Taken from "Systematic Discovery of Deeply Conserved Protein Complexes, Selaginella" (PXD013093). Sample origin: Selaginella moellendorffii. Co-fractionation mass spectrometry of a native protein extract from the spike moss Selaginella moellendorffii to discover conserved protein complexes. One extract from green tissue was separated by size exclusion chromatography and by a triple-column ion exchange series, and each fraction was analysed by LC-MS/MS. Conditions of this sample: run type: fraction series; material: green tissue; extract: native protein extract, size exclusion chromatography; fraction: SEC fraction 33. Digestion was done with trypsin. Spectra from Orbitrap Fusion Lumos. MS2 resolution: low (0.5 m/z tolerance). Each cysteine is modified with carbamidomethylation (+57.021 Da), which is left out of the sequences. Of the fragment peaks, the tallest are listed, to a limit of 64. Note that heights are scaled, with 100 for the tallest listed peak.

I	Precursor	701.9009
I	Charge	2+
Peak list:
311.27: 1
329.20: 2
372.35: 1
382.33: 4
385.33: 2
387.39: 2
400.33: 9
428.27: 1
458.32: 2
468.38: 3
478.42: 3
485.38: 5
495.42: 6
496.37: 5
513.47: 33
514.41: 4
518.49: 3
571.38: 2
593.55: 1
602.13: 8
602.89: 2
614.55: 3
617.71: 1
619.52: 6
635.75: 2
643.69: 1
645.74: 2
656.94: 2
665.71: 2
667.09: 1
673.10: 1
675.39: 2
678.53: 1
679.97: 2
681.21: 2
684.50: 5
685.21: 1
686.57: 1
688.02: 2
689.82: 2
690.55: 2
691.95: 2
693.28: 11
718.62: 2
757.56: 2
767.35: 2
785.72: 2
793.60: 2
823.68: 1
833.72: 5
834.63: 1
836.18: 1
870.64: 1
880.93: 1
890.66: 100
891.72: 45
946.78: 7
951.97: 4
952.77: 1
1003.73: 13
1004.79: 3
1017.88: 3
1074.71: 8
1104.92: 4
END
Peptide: LSQAIPFELGSLK, 99%
Mods: none
Elemental formula: C65H107N15O19
Calculated monoisotopic mass: 1401.7868 Da
Intensity explained: 69%
Cleavages seen: 4 of 12
Precursor neutral mass: 1401.787 Da
Matched peaks: y8 (890.66); y9 +I (1003.73); y10 +A (1074.71); y11 2+ +Q (602.13); b4 (400.33); b5 +I (513.47); y4-NH3 (387.39); b4-H2O (382.33); b5-H2O (495.42); a5 (485.38); parent-H2O 2+ (693.28); b5 isotope (514.41); y8 isotope (891.72); y9 isotope (1004.79)